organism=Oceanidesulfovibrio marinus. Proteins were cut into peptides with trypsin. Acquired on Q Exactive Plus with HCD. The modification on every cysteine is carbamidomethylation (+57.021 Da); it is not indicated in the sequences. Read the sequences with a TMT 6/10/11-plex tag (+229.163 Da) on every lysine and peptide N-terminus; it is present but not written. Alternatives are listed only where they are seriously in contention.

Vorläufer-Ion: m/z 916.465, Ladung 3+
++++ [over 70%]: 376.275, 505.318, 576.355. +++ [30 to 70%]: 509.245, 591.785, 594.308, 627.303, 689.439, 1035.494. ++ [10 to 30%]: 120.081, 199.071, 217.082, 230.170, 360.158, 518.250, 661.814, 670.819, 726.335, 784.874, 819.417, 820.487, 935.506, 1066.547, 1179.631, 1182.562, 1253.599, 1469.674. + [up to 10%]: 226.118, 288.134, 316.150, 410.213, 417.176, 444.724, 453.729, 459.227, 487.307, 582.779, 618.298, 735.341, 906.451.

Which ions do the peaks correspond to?
376.28	y1 +K
505.32	y2 +E
576.36	y3 +A
689.44	y4 +L
820.49	y5 +M
935.51	y6 +D
1066.55	y7 +M
1179.63	y8 +L
594.31	b4
819.42	b6 +PQ
906.45	b7 +S
1035.49	b8 +E
1182.56	b9 +F
1253.60	b10 +A
1469.67	b12 +SE
487.31	y2-H2O
199.07	int(SE-H2O)
217.08	int(SE)
226.12	int(PQ)
316.15	int(SEV)
360.16	int(LMD)
459.23	int(VLMD)
120.08	imm. F
230.17	tag ion

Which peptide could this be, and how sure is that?
GYGSPQSEFASEVLMDMLAEK
ID confidence: confident, 99%
Runners-up: nothing close

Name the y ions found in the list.
y1, y2, y3, y4, y5, y6, y7 and y8.